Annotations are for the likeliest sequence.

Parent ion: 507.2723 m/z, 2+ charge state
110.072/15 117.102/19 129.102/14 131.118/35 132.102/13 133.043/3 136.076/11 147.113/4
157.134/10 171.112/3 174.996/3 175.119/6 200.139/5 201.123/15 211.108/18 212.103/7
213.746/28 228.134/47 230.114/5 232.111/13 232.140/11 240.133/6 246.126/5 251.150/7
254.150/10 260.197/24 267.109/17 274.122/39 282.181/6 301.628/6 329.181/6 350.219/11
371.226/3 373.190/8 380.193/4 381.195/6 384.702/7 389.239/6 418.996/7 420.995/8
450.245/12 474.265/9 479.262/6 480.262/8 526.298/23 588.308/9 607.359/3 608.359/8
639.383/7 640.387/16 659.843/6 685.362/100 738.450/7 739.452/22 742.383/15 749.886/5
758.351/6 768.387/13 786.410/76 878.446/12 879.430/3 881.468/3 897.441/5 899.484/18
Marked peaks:
175.119  y1
200.139  a2
211.108  b2-NH3
228.134  b2
232.140  y2
329.181  b3
384.702  y7-H2O++
474.265  y4
588.308  y5
685.362  y6
786.410  y7
897.441  y8-NH3
Proposed sequence: VQTPNLEGR, 99%
PTMs: none
Calculated monoisotopic mass: 1012.5302 Da
Mass error: -0.1 ppm
Share of listed intensity explained: 34%
Bond coverage: 6 of 8
Neutral mass: 1012.530 Da
Residues the ladder does not order: V1-Q2, L6-E7

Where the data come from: The sample is from Xenopus laevis. Recorded for this sample: material: calvaria bone (frontoparietal); time: stage NF60 (metamorphic tadpole). Peptides were produced with trypsin as the protease. Spectra from Q Exactive HF-X. Multiply charged fragments may be listed at their singly charged m/z, since the data were charge-deconvoluted.